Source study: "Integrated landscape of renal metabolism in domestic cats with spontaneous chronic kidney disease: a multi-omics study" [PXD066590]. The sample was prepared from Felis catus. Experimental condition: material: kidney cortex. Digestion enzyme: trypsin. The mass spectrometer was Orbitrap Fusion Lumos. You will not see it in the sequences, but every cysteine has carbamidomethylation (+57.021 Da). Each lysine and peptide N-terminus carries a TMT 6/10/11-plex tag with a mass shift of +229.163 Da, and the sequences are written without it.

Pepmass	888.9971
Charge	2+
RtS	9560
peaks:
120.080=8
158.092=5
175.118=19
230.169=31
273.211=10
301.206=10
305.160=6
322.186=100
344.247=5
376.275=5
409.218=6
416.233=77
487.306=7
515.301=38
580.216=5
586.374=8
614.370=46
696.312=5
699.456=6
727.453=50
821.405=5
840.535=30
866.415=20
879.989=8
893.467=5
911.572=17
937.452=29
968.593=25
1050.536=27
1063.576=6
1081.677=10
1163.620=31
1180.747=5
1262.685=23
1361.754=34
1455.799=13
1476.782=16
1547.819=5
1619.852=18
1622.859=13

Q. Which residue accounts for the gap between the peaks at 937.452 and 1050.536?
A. Spacing 113.084 -> leucine or isoleucine (L/I), residue mass 113.084.

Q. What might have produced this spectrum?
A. {"ADVVLLAGIVCDFR": 0.99}

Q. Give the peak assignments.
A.
  120.080 Imm-F
  158.092 y1-NH3
  175.118 y1
  230.169 whole tag
  273.211 a1
  301.206 b1
  305.160 y2-NH3
  322.186 y2
  416.233 b2
  487.306 a3
  515.301 b3
  580.216 y4-NH3
  586.374 a4
  614.370 b4
  696.312 y5
  699.456 a5
  727.453 b5
  840.535 b6
  866.415 y7
  879.989 precursor-H2O++
  911.572 b7
  937.452 y8
  968.593 b8
  1050.536 y9
  1081.677 b9
  1163.620 y10
  1180.747 b10
  1262.685 y11
  1361.754 y12
  1455.799 b12
  1476.782 y13

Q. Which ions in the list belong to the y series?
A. y1, y2, y5, y7, y8, y9, y10, y11, y12 and y13.

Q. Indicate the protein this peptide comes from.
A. 2-hydroxyacyl-CoA lyase 2 (ILVBL, A0ABI7ZVR3), residues 361 to 374.

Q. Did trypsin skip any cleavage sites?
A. No missed sites.